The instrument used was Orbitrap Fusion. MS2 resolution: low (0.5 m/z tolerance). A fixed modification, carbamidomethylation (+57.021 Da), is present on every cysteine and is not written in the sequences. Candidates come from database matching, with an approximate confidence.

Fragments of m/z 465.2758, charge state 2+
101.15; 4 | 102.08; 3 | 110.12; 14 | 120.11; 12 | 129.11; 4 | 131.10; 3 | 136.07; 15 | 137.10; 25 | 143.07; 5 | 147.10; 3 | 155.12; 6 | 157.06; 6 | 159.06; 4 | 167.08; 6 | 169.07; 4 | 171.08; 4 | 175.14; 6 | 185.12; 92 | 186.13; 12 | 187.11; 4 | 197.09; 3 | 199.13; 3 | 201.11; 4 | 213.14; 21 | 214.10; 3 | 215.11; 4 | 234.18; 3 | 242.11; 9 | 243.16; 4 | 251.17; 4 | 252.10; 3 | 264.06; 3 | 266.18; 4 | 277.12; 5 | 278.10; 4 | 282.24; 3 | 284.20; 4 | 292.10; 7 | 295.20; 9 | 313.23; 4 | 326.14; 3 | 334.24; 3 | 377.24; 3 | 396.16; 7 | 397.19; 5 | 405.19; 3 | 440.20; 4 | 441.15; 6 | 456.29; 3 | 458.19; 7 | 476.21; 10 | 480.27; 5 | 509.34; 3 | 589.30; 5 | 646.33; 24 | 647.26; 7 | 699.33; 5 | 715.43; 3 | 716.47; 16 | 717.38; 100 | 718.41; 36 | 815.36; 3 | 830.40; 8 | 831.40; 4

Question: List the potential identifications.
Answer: VIAGLYQR(+10)
P(correct): 99%

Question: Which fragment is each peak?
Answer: 136.07 = Imm-Y | 167.08 = y1-H2O | 185.12 = y1 or a2 | 213.14 = b2 | 266.18 = b3-H2O | 284.20 = b3 | 295.20 = y2-H2O or y4 2+ | 458.19 = y3-H2O | 476.21 = y3 | 646.33 = y5 | 647.26 = y5 iso1 | 717.38 = y6 | 718.41 = y6 iso1 | 830.40 = y7 | 831.40 = y7 iso1

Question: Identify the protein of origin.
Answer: DNA-dependent protein kinase catalytic subunit (PRKDC, P78527), residues 3373 to 3380.

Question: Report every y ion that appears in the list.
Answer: y3, y5, y6 and y7.

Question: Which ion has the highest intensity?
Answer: m/z 717.38: y6, the last 6 residues (AGLYQR), charge 1+.

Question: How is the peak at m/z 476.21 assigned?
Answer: Peak at m/z 476.21, assigned y3: the last 3 residues (YQR), charge 1+.